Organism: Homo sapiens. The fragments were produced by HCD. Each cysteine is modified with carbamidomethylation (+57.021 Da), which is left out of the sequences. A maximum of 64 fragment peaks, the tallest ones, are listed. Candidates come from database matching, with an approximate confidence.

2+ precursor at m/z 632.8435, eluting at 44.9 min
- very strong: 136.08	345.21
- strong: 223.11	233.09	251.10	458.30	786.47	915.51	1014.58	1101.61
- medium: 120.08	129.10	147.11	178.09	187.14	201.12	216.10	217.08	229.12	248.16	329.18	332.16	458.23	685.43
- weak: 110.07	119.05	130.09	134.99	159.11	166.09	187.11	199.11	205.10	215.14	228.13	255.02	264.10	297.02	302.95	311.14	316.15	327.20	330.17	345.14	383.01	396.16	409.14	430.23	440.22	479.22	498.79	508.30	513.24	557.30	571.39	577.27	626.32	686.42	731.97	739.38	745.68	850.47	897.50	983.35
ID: YSVETNILPTK
Match probability: 99%
Calculated monoisotopic mass: 1263.6711 Da; Mass error: +1.1 ppm; Matched intensity: 83%; Residues the ladder does not order: none
Fragment ions:
y(1)-H2O 129.10
y(1)-NH3 130.09
immonium Y 136.08
y(1) 147.11
internal-SV-CO 159.11
internal-SV 187.11
internal-PT 199.11
internal-VE-CO 201.12
internal-TN 216.10
a(2) 223.11
internal-NI 228.13
internal-VE 229.12
b(2)-H2O 233.09
y(2) 248.16
b(2) 251.10
internal-SVE 316.15
y(3)-H2O 327.20
internal-TNI 329.18
internal-VET 330.17
b(3)-H2O 332.16
y(3) 345.21
internal-ETNI 458.23
y(4) 458.30
b(4) 479.22
y(9)-H2O 2+ 498.79
y(5) 571.39
y(6) 685.43
y(7) 786.47
y(8)-H2O 897.50
y(8) 915.51
y(9) 1014.58
y(10) 1101.61